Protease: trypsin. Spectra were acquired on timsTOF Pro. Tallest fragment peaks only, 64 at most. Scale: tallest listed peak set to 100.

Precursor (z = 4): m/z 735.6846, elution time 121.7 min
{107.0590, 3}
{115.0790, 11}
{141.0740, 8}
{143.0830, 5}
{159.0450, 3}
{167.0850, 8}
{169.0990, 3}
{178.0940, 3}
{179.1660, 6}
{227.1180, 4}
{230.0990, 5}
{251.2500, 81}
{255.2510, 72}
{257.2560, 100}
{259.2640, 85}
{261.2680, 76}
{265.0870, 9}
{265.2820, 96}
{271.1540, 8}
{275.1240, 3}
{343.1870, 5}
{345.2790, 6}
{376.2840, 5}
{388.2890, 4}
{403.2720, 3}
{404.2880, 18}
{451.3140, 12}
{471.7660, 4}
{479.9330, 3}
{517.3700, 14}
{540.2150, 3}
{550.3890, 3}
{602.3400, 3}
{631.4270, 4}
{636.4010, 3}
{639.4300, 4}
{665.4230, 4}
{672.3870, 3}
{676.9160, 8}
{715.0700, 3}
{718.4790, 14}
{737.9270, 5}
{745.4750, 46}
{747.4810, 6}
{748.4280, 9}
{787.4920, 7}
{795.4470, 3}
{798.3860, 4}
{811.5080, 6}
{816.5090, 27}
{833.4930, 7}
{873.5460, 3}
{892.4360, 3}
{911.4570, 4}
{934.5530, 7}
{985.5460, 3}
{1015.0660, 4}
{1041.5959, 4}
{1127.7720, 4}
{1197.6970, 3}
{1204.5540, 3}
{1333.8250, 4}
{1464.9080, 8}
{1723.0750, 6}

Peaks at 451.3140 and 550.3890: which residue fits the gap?
The gap equals 99.0750 and corresponds to valine (V), which has a residue mass of 99.0684.

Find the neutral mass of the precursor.
A neutral mass of 2938.709 Da follows from (m/z − 1.00728) × 4.

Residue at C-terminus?
K, lysine.

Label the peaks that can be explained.
a1	376.2840
b1	404.2880
y1	451.3140
b2	517.3700
y2	550.3890
y7++	676.9160
y4	718.4790
b4	745.4750
y10++	811.5080
b5	816.5090
y5	833.4930
y11	1723.0750

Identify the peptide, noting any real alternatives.
  [+304.2071]-VLLDAPC[+57.0215]SGTGVISK[+304.2071]DPAVK[+304.2071] - 99%

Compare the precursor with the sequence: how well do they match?
Theory gives m/z 735.6819; the error is then +3.7 ppm.

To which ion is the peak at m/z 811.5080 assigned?
m/z 811.5080: y10++, the last 10 residues (GVISKDPAVK), charge 2+.

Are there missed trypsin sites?
1: after K15.